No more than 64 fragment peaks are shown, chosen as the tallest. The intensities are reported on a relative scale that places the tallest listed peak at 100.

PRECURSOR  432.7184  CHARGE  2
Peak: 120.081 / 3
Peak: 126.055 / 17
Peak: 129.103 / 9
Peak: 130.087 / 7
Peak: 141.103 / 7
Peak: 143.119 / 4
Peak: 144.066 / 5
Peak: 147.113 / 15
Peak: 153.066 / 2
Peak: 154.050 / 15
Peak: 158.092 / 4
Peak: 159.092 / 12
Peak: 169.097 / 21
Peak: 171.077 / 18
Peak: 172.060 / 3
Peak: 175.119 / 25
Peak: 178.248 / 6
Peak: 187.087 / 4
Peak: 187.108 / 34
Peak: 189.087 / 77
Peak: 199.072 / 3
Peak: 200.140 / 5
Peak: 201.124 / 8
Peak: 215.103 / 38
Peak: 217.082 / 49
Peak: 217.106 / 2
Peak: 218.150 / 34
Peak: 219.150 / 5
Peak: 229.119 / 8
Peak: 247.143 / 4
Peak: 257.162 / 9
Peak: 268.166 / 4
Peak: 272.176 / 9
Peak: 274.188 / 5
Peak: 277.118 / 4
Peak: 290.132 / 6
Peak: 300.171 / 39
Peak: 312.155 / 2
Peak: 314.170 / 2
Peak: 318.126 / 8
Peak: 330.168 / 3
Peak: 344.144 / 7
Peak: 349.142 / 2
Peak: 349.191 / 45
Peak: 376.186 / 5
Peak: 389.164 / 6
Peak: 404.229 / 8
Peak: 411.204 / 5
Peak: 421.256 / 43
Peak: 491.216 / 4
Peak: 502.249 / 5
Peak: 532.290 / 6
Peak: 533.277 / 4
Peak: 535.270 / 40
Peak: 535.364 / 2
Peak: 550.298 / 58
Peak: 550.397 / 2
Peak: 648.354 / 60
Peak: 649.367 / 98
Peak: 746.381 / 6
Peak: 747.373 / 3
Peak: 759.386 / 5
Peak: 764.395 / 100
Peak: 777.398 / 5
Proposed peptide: SELWMAK (high)
Theoretical neutral mass: 863.4211 Da
Error: +1.3 ppm
Bonds covered: 6 of 6
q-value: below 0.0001
Protein: Respiratory nitrate reductase alpha subunit apoprotein (Moth_1908, Q2RH81)
Location: 604-610
Species: Moorella thermoacetica
Measured neutral mass: 863.422 Da
Order taken from the database: none
Peak identities:
Peak: 120.081 / 3 unknown
Peak: 126.055 / 17 unknown
Peak: 129.103 / 9 y1-H2O
Peak: 130.087 / 7 y1-NH3
Peak: 141.103 / 7 unknown
Peak: 143.119 / 4 unknown
Peak: 144.066 / 5 unknown
Peak: 147.113 / 15 y1
Peak: 153.066 / 2 unknown
Peak: 154.050 / 15 unknown
Peak: 158.092 / 4 unknown
Peak: 159.092 / 12 immonium W
Peak: 169.097 / 21 unknown
Peak: 171.077 / 18 unknown
Peak: 172.060 / 3 unknown
Peak: 175.119 / 25 unknown
Peak: 178.248 / 6 unknown
Peak: 187.087 / 4 unknown
Peak: 187.108 / 34 unknown
Peak: 189.087 / 77 a2
Peak: 199.072 / 3 b2-H2O
Peak: 200.140 / 5 y2-H2O
Peak: 201.124 / 8 y2-NH3
Peak: 215.103 / 38 unknown
Peak: 217.082 / 49 b2
Peak: 217.106 / 2 unknown
Peak: 218.150 / 34 y2
Peak: 219.150 / 5 unknown
Peak: 229.119 / 8 unknown
Peak: 247.143 / 4 unknown
Peak: 257.162 / 9 unknown
Peak: 268.166 / 4 unknown
Peak: 272.176 / 9 unknown
Peak: 274.188 / 5 unknown
Peak: 277.118 / 4 unknown
Peak: 290.132 / 6 unknown
Peak: 300.171 / 39 unknown
Peak: 312.155 / 2 b3-H2O
Peak: 314.170 / 2 unknown
Peak: 318.126 / 8 unknown
Peak: 330.168 / 3 b3
Peak: 344.144 / 7 unknown
Peak: 349.142 / 2 unknown
Peak: 349.191 / 45 y3
Peak: 376.186 / 5 unknown
Peak: 389.164 / 6 int(WMA)
Peak: 404.229 / 8 unknown
Peak: 411.204 / 5 unknown
Peak: 421.256 / 43 unknown
Peak: 491.216 / 4 unknown
Peak: 502.249 / 5 int(LWMA)
Peak: 532.290 / 6 unknown
Peak: 533.277 / 4 unknown
Peak: 535.270 / 40 y4
Peak: 535.364 / 2 unknown
Peak: 550.298 / 58 unknown
Peak: 550.397 / 2 unknown
Peak: 648.354 / 60 y5
Peak: 649.367 / 98 unknown
Peak: 746.381 / 6 unknown
Peak: 747.373 / 3 unknown
Peak: 759.386 / 5 y6-H2O
Peak: 764.395 / 100 unknown
Peak: 777.398 / 5 y6
Probably mixed in: VDVEFVR/2 at m/z 432.23, with 175.119 y1, 215.103 b2, 274.188 y2, 314.170 b3, 421.256 y3, 550.298 y4, 649.367 y5, 764.395 y6

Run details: Species of origin: Moorella thermoacetica ATCC 39073. The sample: strain: ATCC 39073. Proteolysis was carried out with trypsin. MS2 spectra: HCD, acquired on Orbitrap Fusion Lumos.